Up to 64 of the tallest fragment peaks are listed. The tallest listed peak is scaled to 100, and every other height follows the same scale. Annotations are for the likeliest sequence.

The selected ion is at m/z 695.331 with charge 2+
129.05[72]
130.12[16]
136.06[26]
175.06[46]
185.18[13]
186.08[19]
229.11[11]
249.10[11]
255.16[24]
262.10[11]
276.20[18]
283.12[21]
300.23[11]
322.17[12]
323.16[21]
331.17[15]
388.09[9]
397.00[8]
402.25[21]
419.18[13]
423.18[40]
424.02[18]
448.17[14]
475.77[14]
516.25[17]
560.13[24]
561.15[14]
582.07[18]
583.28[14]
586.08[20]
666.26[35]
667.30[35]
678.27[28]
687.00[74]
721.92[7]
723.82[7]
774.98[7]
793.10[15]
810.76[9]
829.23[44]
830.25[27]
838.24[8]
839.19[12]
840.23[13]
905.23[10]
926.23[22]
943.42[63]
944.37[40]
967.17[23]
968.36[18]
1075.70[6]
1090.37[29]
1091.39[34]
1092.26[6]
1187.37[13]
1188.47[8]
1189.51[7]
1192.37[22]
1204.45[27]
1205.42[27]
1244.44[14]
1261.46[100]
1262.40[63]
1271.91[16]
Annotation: 175.06 y1; 276.20 y2; 423.18 y3; 666.26 y5; 829.23 y6; 943.42 y7; 1090.37 y8; 1204.45 y9; 1261.46 y10; 186.08 b2; 300.23 b3; 838.24 b7; 1244.44 y10-NH3; 283.12 b3-NH3; 419.18 a4; 136.06 imm. Y; 830.25 y6 M+1; 944.37 y7 M+1; 1262.40 y10 M+1
Putative peptide: KGNFNYNEFTR, 99%
PTMs: none; Molecular formula: C62H88N18O19; Theoretical neutral mass: 1388.6473 Da; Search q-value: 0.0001; Neutral mass: 1388.647 Da; Residues whose order the peaks leave open: none

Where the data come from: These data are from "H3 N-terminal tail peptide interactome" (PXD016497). Taxon: Xenopus laevis. enzyme=trypsin. Tandem mass spectra were obtained on Orbitrap Fusion by means of HCD fragmentation. Fragment m/z values are accurate only to about 0.5.